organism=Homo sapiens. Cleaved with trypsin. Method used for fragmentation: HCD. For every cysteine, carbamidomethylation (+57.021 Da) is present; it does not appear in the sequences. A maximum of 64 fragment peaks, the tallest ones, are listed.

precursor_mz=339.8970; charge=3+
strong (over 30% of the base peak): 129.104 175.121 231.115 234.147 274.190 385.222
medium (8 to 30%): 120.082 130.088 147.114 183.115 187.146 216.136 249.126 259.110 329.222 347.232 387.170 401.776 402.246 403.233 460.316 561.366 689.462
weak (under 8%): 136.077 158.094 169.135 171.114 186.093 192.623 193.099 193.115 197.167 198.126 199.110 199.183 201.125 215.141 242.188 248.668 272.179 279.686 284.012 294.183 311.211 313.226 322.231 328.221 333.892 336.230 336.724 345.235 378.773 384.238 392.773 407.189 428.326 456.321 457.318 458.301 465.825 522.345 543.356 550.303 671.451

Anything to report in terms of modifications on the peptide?
No, there is none to report.

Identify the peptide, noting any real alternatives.
SKIKTLLSK
Confidence: 99%

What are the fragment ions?
147.114 -> y1, 234.147 -> y2, 347.232 -> y3, 460.316 -> y4, 561.366 -> y5, 689.462 -> y6, 345.235 -> y6²⁺, 401.776 -> y7²⁺, 465.825 -> y8²⁺, 216.136 -> b2, 329.222 -> b3, 457.318 -> b4, 279.686 -> b5²⁺, 671.451 -> b6, 336.230 -> b6²⁺, 392.773 -> b7²⁺, 129.104 -> y1-H2O, 130.088 -> y1-NH3, 543.356 -> y5-H2O, 272.179 -> y5-H2O²⁺, 336.724 -> y6-NH3²⁺, 198.126 -> b2-H2O, 199.110 -> b2-NH3, 311.211 -> b3-H2O, 333.892 -> prec-H2O³⁺, 456.321 -> int(IKTL)

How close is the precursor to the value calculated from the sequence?
The error is +9.6 ppm relative to the theoretical m/z of 339.8937.

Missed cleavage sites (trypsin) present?
2; cleavage was missed after K2 and K4.

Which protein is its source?
Rab11 family-interacting protein 1 (RAB11FIP1, Q6WKZ4), residues 215 to 223.